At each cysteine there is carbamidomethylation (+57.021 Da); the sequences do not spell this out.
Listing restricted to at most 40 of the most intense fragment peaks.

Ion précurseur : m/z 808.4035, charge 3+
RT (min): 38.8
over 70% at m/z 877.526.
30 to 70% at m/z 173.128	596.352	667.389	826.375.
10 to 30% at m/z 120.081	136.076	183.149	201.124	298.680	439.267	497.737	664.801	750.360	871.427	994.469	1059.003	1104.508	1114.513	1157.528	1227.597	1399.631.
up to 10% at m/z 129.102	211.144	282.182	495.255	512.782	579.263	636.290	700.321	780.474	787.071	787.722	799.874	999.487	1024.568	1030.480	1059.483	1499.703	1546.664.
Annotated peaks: 596.352 y5+ | 298.680 y5++ | 667.389 y6+ +A | 780.474 y7+ +I | 877.526 y8+ +P | 439.267 y8++ | 1024.568 y9+ +M(ox) | 512.782 y9++ | 495.255 b5+ | 826.375 b8+ +PSM(ox) | 994.469 b10+ +PA | 1157.528 b11+ +Y | 1399.631 b15+ | 1546.664 b16+ +M(ox) | 787.071 p-CH4SO+++ | 183.149 int(PI-CO) | 211.144 int(PI) | 282.182 int(PIA) | 136.076 Imm-Y
Candidate peptides: {"VPSPNPSM(ox)PAYGGGAM(ox)PIAPPINR": 0.90}
PTMs: oxidation on M8 and oxidation on M16 | Share of listed intensity explained: 58% | Bond coverage: 9 of 23 | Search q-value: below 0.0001 | Order not fixed by the main ion series: V1-N5, P6-M8, P9-A10, G12-A15, P20-R24

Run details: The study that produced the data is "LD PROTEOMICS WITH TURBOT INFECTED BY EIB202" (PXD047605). Origin (species): Scophthalmus maximus. Experimental condition: material: liver lipid droplets; time: 48 hours post-injection; treatment: PBS injection (control). The proteins were cleaved with trypsin. Spectra from Q Exactive HF, fragmentation method HCD.